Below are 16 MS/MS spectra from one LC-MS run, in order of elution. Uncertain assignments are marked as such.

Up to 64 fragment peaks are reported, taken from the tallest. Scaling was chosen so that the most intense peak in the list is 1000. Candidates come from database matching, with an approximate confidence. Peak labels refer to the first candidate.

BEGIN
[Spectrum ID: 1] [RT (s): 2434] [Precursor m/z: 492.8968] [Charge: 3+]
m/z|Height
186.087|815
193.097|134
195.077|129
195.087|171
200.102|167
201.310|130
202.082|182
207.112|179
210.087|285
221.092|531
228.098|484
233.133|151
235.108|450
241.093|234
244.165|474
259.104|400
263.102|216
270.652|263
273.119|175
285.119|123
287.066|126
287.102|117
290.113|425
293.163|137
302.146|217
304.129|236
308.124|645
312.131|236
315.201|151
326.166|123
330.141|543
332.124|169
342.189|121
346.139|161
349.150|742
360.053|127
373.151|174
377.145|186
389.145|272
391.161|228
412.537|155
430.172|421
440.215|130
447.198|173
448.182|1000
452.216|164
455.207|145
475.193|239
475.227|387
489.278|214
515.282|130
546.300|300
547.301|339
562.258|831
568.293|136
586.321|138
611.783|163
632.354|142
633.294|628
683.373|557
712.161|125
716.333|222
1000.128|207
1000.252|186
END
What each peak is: 244.17 is y2, 315.20 is y3, 515.28 is y5, 586.32 is y6, 683.37 is y7, 342.19 is y7 2+
Ranked matches:
  ATEETNM(ox)PAAEAPK as its M+1 isotope, 0.75

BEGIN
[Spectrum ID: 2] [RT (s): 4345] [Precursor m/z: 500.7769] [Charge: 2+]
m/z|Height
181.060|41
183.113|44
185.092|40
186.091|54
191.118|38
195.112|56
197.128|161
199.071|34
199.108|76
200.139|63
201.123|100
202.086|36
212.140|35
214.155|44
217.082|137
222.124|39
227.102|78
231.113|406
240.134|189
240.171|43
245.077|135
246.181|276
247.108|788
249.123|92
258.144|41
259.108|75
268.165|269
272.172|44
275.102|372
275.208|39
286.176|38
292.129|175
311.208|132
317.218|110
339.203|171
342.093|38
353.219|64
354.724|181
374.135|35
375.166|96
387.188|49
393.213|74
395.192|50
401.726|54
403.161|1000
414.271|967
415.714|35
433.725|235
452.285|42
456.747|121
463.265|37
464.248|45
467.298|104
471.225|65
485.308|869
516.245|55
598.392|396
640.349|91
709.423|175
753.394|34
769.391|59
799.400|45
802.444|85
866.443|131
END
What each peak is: 246.18 is y2, 317.22 is y3, 414.27 is y4, 485.31 is y5, 598.39 is y6, 275.10 is b2, 403.16 is b3, 516.25 is b4, 709.42 is y7-NH3, 247.11 is a2, 375.17 is a3, 240.13 is internal APA, 268.17 is internal PAV, 292.13 is internal YQ, 339.20 is internal APAV, 353.22 is internal IAPA
Ranked matches:
  (pyro)-EYQIAPAVK, 0.75

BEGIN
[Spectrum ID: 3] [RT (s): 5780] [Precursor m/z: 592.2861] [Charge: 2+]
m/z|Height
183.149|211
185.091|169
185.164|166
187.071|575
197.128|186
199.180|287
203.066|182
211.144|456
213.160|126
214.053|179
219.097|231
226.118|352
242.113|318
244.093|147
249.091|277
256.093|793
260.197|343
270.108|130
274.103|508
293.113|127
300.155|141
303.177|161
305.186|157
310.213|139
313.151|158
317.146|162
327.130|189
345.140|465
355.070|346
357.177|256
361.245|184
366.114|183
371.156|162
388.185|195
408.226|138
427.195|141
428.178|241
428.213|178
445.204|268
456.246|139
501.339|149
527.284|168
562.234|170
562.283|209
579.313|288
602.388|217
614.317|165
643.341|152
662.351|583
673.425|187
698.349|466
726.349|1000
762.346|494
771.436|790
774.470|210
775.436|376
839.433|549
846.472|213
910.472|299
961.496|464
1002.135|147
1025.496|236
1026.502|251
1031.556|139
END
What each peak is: 260.20 is y2, 361.25 is y3, 579.31 is y4, 726.35 is y5, 839.43 is y6, 910.47 is y7, 1025.50 is y8, 274.10 is b3, 345.14 is b4, 562.28 is y4-NH3, 662.35 is y5-CH4SO, 775.44 is y6-CH4SO, 846.47 is y7-CH4SO, 961.50 is y8-CH4SO, 256.09 is b3-H2O, 327.13 is b4-H2O, 317.15 is a4, 300.16 is internal DAI, 1026.50 is y8 isotope
Ranked matches:
  GTDAIM(ox)W(diox)TIK, 0.90
Formula: C51H82N12O18S

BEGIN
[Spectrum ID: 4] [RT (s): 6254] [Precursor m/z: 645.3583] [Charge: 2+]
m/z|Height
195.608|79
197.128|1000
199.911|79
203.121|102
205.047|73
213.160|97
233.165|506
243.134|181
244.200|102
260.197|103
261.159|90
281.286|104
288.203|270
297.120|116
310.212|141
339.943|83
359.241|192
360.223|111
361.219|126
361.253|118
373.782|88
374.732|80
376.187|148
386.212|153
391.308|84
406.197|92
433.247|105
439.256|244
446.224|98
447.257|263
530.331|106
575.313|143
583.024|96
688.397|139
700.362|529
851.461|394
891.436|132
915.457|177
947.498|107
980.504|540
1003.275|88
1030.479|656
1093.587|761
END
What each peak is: 360.22 is y3, 447.26 is y4, 575.31 is y5, 688.40 is y6, 851.46 is y7, 980.50 is y8, 1093.59 is y9, 197.13 is b2, 310.21 is b3, 439.26 is b4, 213.16 is internal VI, 243.13 is internal IE, 406.20 is internal IEY
Ranked matches:
  PVIEYLQSNVK, 0.99
Formula: C59H96N14O18

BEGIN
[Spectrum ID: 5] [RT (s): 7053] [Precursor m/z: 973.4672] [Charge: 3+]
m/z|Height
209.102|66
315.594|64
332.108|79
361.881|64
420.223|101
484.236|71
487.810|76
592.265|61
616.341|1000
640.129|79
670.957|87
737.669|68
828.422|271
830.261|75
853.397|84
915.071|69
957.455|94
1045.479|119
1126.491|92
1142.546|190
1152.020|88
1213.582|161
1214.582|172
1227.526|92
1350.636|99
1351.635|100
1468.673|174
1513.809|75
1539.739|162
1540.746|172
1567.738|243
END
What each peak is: 420.22 is y4, 616.34 is y6, 828.42 is y8, 957.46 is y9, 1142.55 is y11, 1213.58 is y12, 1350.64 is y13, 332.11 is b3, 1126.49 is b9, 1227.53 is b10, 1468.67 is b12, 1567.74 is b13, 1045.48 is b18 2+, 1539.74 is a13, 209.10 is internal HA, 1214.58 is y12 isotope, 1351.64 is y13 isotope, 1540.75 is a13 isotope
Ranked matches:
  SEDNTFRFETLQVHAGQEPDPVTGSR as its M+1 isotope, 0.90
Formula: C124H189N37O45

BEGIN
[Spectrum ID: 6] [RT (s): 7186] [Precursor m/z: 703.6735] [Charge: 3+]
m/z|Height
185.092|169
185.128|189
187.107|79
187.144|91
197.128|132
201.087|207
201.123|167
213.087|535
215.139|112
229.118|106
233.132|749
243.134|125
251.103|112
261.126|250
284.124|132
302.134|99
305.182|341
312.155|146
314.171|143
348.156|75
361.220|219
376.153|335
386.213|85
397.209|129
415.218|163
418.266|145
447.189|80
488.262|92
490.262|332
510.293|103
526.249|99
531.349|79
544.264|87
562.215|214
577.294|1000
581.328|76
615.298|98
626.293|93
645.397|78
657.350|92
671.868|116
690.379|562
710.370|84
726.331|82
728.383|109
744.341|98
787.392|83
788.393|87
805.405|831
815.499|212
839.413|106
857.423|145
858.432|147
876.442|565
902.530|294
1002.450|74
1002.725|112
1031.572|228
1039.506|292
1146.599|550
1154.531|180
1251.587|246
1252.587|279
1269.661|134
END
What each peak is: 361.22 is y3, 490.26 is y4, 577.29 is y5, 690.38 is y6, 805.41 is y7, 876.44 is y8, 1039.51 is y9, 1154.53 is y10, 1251.59 is y11, 626.29 is y11 2+, 726.33 is y13 2+, 185.13 is b2, 314.17 is b3, 415.22 is b4, 657.35 is b6, 728.38 is b7, 857.42 is b8, 787.39 is y7-H2O, 858.43 is y8-H2O, 397.21 is b4-H2O, 510.29 is b5-H2O, 710.37 is b7-H2O, 839.41 is b8-H2O, 185.09 is internal PD-CO, 187.11 is internal SV, 187.14 is internal TL-CO, 197.13 is internal TL-H2O, 201.09 is internal AE, 201.12 is internal LS, 213.09 is internal PD, 215.14 is internal TL, 229.12 is internal DL, 243.13 is internal LE, 284.12 is internal AET-H2O, 302.13 is internal AET, 376.15 is internal PDY, 447.19 is internal PDYA, 562.22 is internal PDYAD, 788.39 is y7-H2O isotope, 1252.59 is y11 isotope
Ranked matches:
  LAETLEAEPDYADLSESVR as its M+1 isotope, 0.99
Formula: C90H142N22O36

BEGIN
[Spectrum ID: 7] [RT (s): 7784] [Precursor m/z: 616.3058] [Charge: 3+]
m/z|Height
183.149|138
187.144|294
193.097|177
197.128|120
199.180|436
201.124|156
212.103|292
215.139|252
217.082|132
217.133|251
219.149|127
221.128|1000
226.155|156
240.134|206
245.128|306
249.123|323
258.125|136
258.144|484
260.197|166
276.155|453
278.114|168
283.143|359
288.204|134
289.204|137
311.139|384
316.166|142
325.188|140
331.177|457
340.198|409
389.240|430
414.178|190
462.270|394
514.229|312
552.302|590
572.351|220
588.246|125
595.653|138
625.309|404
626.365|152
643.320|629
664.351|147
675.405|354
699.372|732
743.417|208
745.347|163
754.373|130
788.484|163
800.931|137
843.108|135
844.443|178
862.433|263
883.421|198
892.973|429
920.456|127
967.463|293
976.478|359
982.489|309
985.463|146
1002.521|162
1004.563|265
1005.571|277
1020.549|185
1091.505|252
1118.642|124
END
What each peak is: 276.16 is y2, 389.24 is y3, 552.30 is y4, 699.37 is y5, 862.43 is y6, 976.48 is y8, 1091.51 is y9, 226.16 is b2, 340.20 is b4, 643.32 is b6, 258.14 is y2-H2O, 745.35 is y12-H2O 2+, 625.31 is b6-H2O, 967.46 is b10-H2O, 212.10 is internal PGG, 278.11 is internal GGY, 414.18 is internal PGGW(ox)
Ranked matches:
  KPGGW(ox)TLDGGYFYIEK, 0.60
  KP(ox)GGWTLDGGYFYIEK, 0.10

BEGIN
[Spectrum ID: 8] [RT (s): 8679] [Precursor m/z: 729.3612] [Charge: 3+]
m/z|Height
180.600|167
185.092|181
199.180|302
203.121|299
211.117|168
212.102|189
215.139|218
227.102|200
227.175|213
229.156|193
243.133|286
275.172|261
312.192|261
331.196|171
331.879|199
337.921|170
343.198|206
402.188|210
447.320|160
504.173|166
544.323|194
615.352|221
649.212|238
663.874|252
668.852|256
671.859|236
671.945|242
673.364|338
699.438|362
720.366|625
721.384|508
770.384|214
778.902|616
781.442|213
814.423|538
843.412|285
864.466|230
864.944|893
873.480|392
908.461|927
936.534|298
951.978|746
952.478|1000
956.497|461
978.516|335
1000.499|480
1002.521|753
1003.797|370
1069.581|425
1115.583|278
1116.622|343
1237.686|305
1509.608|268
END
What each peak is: 936.53 is y8, 663.87 is y11 2+, 721.38 is y12 2+, 778.90 is y13 2+, 814.42 is y14 2+, 864.94 is y15 2+, 908.46 is y16 2+, 951.98 is y17 2+, 1000.50 is y18 2+, 770.38 is y13-NH3 2+, 952.48 is y17 2+ isotope
Ranked matches:
  ADPSSTADDFSRPGHIFPLR, 0.90
Formula: C96H144N28O31

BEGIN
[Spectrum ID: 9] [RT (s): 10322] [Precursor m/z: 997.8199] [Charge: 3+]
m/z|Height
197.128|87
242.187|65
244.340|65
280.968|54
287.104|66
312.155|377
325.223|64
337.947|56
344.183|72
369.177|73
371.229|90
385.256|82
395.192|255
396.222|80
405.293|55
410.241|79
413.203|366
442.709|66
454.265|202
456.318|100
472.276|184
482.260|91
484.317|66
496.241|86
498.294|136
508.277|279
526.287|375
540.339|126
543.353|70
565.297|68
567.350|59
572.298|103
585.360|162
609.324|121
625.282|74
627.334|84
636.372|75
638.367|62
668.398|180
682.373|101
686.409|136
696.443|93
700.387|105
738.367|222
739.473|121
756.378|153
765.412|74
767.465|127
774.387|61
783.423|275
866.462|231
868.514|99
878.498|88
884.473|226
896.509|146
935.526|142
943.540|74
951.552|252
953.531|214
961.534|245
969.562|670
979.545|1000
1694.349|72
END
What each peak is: 943.54 is y9, 472.28 is y9 2+, 585.36 is y11 2+, 396.22 is b4
Ranked matches:
  IQPGFM(ox)DAANEHNDHQLLAGLEKNVGR as its M+1 isotope, 0.10
  IQPGFM(ox)DAANEHN(deam)DHQLLAGLEKNVGR, 0.10
  IQPGFM(ox)DAAN(deam)EHNDHQLLAGLEKNVGR, 0.10

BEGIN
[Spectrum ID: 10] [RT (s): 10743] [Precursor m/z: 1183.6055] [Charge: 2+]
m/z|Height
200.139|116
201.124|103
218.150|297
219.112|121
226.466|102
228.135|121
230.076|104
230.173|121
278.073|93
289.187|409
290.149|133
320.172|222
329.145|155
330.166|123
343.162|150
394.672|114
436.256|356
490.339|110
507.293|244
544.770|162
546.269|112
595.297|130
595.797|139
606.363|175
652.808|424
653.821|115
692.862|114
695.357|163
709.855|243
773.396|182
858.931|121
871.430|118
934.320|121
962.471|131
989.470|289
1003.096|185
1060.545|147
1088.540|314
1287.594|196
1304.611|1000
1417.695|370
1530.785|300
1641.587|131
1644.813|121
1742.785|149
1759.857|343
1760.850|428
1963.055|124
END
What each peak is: 218.15 is y2, 289.19 is y3, 436.26 is y4, 507.29 is y5, 606.36 is y6, 320.17 is b2, 546.27 is b4, 773.40 is b6, 989.47 is b8, 1088.54 is b9, 595.30 is b10 2+, 1304.61 is b11, 652.81 is b11 2+, 1417.70 is b12, 1530.79 is b13, 1644.81 is b14, 1759.86 is b15, 200.14 is y2-H2O, 201.12 is y2-NH3, 1287.59 is b11-NH3, 871.43 is b15-H2O 2+, 1060.55 is a9, 219.11 is internal AF, 228.14 is internal IN, 230.08 is internal ND, 290.15 is internal AFA, 329.15 is internal NDV, 330.17 is internal EVT, 343.16 is internal LND, 595.80 is b10 2+ isotope, 1760.85 is b15 isotope
Ranked matches:
  RYPEINSEVTDLLNDVAFAAK as its M+1 isotope, 0.99
Formula: C105H165N27O35

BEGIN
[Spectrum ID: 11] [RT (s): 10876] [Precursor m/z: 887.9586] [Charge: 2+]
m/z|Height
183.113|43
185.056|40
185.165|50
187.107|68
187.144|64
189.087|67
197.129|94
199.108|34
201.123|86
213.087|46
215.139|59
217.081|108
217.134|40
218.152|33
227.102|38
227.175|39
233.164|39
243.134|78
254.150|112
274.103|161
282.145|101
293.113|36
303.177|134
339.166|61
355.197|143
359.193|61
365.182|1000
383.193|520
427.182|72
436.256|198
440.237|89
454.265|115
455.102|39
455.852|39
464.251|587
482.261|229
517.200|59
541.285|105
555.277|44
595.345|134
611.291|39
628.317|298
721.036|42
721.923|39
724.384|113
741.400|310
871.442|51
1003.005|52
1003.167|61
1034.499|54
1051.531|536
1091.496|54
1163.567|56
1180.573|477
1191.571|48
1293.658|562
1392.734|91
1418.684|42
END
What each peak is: 303.18 is y3, 440.24 is y4, 541.29 is y5, 628.32 is y6, 741.40 is y7, 1051.53 is y9, 1180.57 is y10, 1293.66 is y11, 1392.73 is y12, 282.15 is b3, 383.19 is b4, 482.26 is b5, 595.35 is b6, 724.38 is b7, 611.29 is y6-NH3, 871.44 is y8-NH3, 1034.50 is y9-NH3, 365.18 is b4-H2O, 464.25 is b5-H2O, 254.15 is a3, 355.20 is a4, 454.27 is a5, 183.11 is internal TV-H2O, 187.14 is internal LT-CO, 189.09 is internal ST, 197.13 is internal LT-H2O, 201.12 is internal TV, 215.14 is internal LT, 243.13 is internal LE, 293.11 is internal EY
Ranked matches:
  (pyro)-EGLTVLEYFISTHGAR, 0.75

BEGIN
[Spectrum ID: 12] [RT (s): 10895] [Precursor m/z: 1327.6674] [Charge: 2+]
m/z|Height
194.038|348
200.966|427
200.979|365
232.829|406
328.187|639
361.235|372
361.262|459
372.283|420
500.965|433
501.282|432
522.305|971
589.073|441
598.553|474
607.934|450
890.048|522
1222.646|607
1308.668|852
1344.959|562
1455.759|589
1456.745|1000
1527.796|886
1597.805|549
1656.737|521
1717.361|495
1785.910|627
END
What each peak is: 522.31 is y4, 1308.67 is y12, 1455.76 is y13, 1597.81 is y15, 328.19 is b3
Ranked matches:
  VLDVNDTIDAAAFSGSDVIIDFTVR as its M+1 isotope, 0.35
  VLDVN(deam)DTIDAAAFSGSDVIIDFTVR, 0.25

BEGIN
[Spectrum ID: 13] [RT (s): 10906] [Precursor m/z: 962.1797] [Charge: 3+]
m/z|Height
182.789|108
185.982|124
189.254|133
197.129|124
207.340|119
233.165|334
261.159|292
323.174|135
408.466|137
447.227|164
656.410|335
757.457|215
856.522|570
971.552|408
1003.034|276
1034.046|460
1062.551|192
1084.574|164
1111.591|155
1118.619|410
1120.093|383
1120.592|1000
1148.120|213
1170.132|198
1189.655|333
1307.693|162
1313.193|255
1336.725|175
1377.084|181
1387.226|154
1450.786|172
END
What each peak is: -
Ranked matches: unidentified

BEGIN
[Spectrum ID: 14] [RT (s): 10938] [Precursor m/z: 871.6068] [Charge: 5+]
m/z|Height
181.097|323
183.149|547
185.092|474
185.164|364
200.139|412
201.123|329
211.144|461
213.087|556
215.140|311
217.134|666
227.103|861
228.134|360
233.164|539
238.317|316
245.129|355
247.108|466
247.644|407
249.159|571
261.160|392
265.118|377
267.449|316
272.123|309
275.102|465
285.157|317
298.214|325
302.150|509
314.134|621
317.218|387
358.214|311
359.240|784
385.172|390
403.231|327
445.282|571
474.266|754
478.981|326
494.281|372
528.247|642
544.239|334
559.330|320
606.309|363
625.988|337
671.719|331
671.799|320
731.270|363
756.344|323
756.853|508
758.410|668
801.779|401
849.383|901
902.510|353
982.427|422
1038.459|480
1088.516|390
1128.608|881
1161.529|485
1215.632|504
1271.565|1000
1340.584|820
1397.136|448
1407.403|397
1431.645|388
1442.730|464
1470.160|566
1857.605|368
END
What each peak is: 494.28 is y3, 247.64 is y3 2+, 528.25 is y8 2+, 756.34 is y12 2+, 849.38 is y13 2+, 982.43 is y15 2+, 1161.53 is y19 2+, 1271.57 is y21 2+, 1470.16 is y24 2+, 544.24 is b5, 1038.46 is y8-NH3, 275.10 is b2-H2O, 265.12 is a2, 302.15 is internal GMI, 756.85 is y12 2+ isotope
Ranked matches:
  EYGPPDSPFTPLLFIHGYGGMIEHWNDNIPSFDDRYR as its M+1 isotope, 0.90
Formula: C201H278N50O58S

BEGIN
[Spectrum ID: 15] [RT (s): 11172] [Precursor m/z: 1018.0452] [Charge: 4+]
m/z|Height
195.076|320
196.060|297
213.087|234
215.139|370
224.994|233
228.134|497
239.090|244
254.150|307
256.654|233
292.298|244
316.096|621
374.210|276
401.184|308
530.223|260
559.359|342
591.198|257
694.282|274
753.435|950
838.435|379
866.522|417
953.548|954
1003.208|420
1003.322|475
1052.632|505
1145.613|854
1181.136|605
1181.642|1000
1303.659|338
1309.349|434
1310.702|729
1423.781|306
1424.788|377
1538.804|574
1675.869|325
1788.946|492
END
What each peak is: 559.36 is y5, 753.44 is y7, 866.52 is y8, 953.55 is y9, 1052.63 is y10, 1181.64 is y11, 1310.70 is y12, 1423.78 is y13, 1538.80 is y14, 1675.87 is y15, 838.44 is y15 2+, 1788.95 is y16, 1145.61 is y20 2+, 1181.14 is y21 2+, 213.09 is b2-CH4SO, 316.10 is b3-H2O, 530.22 is b5-H2O, 215.14 is internal LT, 228.13 is internal LN, 1424.79 is y13 isotope
Ranked matches:
  EM(ox)GLTVVAGHGLSVLNIAPFKELHDIEEVSIGHAIISR as its M+1 isotope, 0.85
Formula: C181H295N49O55S

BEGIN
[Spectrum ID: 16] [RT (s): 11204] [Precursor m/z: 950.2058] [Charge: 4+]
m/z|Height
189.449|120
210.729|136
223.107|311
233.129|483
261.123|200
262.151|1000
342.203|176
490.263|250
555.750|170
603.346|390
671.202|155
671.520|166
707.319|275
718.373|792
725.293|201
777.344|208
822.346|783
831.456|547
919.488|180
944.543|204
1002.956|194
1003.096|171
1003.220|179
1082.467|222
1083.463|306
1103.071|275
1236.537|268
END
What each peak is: 262.15 is y2, 490.26 is y4, 603.35 is y5, 718.37 is y6, 831.46 is y7, 944.54 is y8, 223.11 is a2, 233.13 is internal YP-CO, 261.12 is internal YP, 342.20 is internal IID, 707.32 is internal PPYWY, 725.29 is internal PYWYD, 822.35 is internal PPYWYD
Ranked matches:
  SYPPYWYDPYPYPVFSHYEEGTLIIDIIDSR as its M+2 isotope, 0.60

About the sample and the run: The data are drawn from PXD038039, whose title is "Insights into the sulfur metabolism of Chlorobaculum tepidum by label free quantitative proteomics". Organism of origin: Chlorobaculum tepidum TLS. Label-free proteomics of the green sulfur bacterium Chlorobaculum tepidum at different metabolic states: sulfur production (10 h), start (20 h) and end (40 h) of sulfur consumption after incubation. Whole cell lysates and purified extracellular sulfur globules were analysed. Conditions of this sample: material: whole cell lysate; time: 40 hours post incubation. The protease here was trypsin. The fragmentation method was HCD.